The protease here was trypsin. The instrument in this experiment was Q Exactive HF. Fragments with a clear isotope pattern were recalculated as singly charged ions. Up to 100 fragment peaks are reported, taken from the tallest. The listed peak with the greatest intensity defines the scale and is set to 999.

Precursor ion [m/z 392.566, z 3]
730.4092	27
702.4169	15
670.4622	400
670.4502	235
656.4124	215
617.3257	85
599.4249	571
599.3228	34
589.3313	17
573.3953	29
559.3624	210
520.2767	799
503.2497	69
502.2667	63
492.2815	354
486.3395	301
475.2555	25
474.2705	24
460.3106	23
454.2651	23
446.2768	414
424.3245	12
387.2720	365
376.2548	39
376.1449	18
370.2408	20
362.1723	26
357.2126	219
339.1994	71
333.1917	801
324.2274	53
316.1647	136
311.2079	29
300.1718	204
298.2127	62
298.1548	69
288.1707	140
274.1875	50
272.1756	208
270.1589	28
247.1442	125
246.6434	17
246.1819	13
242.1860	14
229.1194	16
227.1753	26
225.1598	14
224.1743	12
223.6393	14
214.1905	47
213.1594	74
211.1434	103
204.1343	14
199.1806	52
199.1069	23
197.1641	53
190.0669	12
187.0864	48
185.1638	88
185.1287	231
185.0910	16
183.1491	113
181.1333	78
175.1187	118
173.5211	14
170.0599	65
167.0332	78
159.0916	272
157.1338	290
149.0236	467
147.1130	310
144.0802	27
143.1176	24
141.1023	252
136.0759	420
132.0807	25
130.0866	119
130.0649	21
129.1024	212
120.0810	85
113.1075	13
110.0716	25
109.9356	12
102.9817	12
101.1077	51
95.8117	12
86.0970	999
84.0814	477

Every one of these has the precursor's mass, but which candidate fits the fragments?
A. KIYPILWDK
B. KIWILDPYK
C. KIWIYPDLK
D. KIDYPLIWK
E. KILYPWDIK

The peptide is KIDYPLIWK (D).

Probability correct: 0.99
What each peak is:
m/z 84.0814: immonium K-NH3
m/z 86.0970: immonium L/I
m/z 101.1077: a1
m/z 129.1024: y1-H2O
m/z 130.0866: y1-NH3
m/z 136.0759: immonium Y
m/z 147.1130: y1
m/z 159.0916: immonium W
m/z 183.1491: int PL-CO
m/z 199.1806: int LI-CO
m/z 211.1434: int PL
m/z 214.1905: a2
m/z 223.6393: y3(2+)
m/z 224.1743: b2-H2O
m/z 225.1598: b2-NH3
m/z 227.1753: int LI
m/z 229.1194: int ID
m/z 242.1860: b2
m/z 272.1756: int IW-CO
m/z 300.1718: int IW
m/z 316.1647: y2-NH3
m/z 324.2274: int PLI
m/z 333.1917: y2
m/z 339.1994: b3-H2O
m/z 357.2126: b3
m/z 446.2768: y3
m/z 492.2815: a4
m/z 502.2667: b4-H2O
m/z 503.2497: b4-NH3
m/z 520.2767: b4
m/z 559.3624: y4
m/z 589.3313: a5
m/z 599.3228: b5-H2O
m/z 617.3257: b5
m/z 656.4124: y5
m/z 702.4169: a6
m/z 730.4092: b6